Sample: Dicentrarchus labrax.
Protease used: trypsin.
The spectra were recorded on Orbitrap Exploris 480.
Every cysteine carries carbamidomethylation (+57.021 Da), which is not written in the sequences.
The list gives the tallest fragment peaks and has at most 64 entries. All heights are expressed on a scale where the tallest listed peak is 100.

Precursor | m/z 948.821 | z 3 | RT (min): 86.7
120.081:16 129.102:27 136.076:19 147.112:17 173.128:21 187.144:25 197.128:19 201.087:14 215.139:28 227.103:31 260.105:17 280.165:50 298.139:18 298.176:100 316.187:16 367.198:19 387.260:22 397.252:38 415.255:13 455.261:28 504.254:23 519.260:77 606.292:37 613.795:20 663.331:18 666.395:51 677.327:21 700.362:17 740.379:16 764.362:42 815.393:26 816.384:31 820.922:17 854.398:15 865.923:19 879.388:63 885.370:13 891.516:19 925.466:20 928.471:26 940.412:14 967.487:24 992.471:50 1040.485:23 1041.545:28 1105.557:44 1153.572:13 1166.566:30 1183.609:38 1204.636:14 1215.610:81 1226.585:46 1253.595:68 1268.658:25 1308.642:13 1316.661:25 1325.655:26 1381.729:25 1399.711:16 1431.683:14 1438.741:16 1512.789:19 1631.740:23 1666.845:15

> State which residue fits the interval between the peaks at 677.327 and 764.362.
The spacing of 87.035 matches serine (S), whose residue mass is 87.032.

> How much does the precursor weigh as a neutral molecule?
The m/z less the proton mass (1.00728), all multiplied by 3, is 2843.441 Da.

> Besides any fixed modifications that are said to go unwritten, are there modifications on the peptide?
Yes, list oxidation on M23.

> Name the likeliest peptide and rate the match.
LTTVPEENREVIMQVLLDSASPM(+15.99)QK [almost certain]

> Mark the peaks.
b3-H2O = 298.176, y21++ = 1215.610, y4 = 519.260, y8 = 879.388, y9 = 992.471, y10 = 1105.557, y7 = 764.362, y21-CH4SO++ = 1183.609, y5 = 606.292, int. PE = 227.103, b2 = 215.139, y4-CH4SO = 455.261, y1-H2O = 129.102, y9-CH4SO = 928.471, y8-CH4SO = 815.393, a2 = 187.144, b11 = 1268.658, b12 = 1381.729, a4 = 387.260, y6 = 677.327, b13 = 1512.789, b2-H2O = 197.128, b14++ = 820.922, y7-CH4SO = 700.362, y1 = 147.112, int. MQ = 260.105, b3 = 316.187, y11 = 1204.636, b4 = 415.255

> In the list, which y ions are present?
y1, y4, y5, y6, y7, y8, y9, y10, y11 and y21.

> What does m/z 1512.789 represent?
At m/z 1512.789 the ion is b13, which denotes the first 13 residues (LTTVPEENREVIM), charge 1+.